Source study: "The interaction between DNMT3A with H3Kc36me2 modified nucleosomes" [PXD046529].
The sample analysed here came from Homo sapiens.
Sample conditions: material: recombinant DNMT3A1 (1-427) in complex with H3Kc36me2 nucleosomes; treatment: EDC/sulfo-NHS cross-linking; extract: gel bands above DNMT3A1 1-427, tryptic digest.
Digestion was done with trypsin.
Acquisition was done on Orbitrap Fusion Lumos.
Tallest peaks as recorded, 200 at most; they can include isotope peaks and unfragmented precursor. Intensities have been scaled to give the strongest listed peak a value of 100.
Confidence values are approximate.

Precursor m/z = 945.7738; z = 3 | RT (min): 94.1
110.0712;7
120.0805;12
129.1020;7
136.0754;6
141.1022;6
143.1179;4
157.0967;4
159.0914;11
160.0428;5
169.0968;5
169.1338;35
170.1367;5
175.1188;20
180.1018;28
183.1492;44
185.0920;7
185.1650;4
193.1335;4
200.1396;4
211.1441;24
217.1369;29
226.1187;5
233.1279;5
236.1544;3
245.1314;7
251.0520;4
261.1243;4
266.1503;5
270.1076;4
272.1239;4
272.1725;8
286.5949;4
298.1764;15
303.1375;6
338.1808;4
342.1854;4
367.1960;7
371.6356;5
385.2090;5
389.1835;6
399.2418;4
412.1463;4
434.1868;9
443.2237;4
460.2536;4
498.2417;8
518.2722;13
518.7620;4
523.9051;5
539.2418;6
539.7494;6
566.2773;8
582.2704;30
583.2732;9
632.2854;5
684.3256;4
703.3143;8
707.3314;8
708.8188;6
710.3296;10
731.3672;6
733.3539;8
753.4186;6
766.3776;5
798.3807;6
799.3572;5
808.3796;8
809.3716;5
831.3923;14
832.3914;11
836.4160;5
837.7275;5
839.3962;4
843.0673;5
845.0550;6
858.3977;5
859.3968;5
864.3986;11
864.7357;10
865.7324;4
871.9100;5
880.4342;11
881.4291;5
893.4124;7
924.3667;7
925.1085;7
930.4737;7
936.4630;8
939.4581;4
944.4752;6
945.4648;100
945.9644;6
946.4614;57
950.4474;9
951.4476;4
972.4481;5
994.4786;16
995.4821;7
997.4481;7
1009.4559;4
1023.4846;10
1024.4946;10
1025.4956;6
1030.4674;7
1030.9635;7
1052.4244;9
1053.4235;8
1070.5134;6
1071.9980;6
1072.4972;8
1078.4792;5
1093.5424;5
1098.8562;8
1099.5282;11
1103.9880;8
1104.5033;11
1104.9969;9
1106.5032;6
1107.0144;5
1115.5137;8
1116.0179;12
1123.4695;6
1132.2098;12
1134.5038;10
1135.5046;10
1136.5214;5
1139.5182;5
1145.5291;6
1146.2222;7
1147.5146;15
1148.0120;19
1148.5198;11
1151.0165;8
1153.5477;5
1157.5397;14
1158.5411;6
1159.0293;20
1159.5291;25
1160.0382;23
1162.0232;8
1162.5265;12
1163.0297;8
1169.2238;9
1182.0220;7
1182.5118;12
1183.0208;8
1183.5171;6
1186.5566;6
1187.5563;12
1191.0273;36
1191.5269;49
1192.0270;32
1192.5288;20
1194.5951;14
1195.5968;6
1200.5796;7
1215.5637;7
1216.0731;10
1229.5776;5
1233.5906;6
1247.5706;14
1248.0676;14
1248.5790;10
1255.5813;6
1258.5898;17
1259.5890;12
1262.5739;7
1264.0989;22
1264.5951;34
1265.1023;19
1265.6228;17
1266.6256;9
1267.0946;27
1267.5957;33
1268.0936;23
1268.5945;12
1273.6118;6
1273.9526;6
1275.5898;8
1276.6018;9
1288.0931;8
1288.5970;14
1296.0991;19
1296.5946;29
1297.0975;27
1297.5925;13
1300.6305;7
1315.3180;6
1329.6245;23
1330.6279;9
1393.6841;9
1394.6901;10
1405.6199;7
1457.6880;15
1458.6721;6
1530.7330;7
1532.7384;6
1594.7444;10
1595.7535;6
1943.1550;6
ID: LMPLSSFC[+57.0215]SAFHQATYNK[+42.0106]QPM[+15.9949]YR [0.85]
Modified residues: carbamidomethylation on C8, acetylation on K18 and oxidation on M21 | Formula: C126H187N33O36S3 | Precursor mass error: +0.6 ppm | Protein: DNA (cytosine-5)-methyltransferase 3A (DNMT3A, Q9Y6K1) | Location: 344-366 | Species: Homo sapiens
Peak identities: y19++ 13C (1191.5269); y19++ (1191.0273); y21-CH4SO++ 13C (1264.5951); y19++ 13C2 (1192.0270); y4 (582.2704); a2 (217.1369); y21++ 13C (1296.5946); y21++ 13C2 (1297.0975); y19-CH4SO++ 13C (1159.5291); y19-CH4SO++ 13C2 (1160.0382); y10 (1329.6245); y21-CH4SO++ (1264.0989); y19-CH4SO++ (1159.0293); y19++ 13C3 (1192.5288); y1 (175.1188); y21-CH4SO++ 13C2 (1265.1023); y21++ (1296.0991); y18++ 13C (1148.0120); y10-CH4SO (1265.6228); y9 (1258.5898); y7 (994.4786); int(PLS) (298.1764); y18++ (1147.5146); y11 (1457.6880); y8 (1157.5397); y9-CH4SO (1194.5951); y20++ (1247.5706); y20++ 13C (1248.0676); y21++ 13C3 (1297.5925); y4-CH4SO (518.2722); y18-CH4SO++ 13C (1116.0179); y9 13C (1259.5890); imm. F (120.0805); y19-NH3++ (1182.5118); y18++ 13C2 (1148.5198); y21+++ (864.3986); y6 (880.4342); y20++ 13C2 (1248.5790); y5 (710.3296); y21+++ 13C (864.7357); y12 (1594.7444); y11-CH4SO 13C (1394.6901); y20-CH4SO++ 13C (1216.0731); y10 13C (1330.6279); y11-CH4SO (1393.6841); y15++ (950.4474); y10-CH4SO 13C (1266.6256); y4 13C (583.2732); y17-CH4SO++ 13C (1072.4972); y18-CH4SO++ (1115.5137); y19-NH3++ 13C (1183.0208); y17++ (1103.9880); y7 13C (995.4821); y16++ (1030.4674); y7-CH4SO (930.4737); y16++ 13C (1030.9635); y19-H2O++ (1182.0220); y20-CH4SO++ (1215.5637); b2 (245.1314); imm. H (110.0712); y19-NH3++ 13C2 (1183.5171); imm. Y (136.0754); y8 13C (1158.5411); y12 13C (1595.7535); y9-CH4SO 13C (1195.5968); y17-CH4SO++ (1071.9980); int(PLSS) (385.2090); y8-CH4SO (1093.5424); imm. K(ac) (143.1179); y2 (338.1808); b3 (342.1854)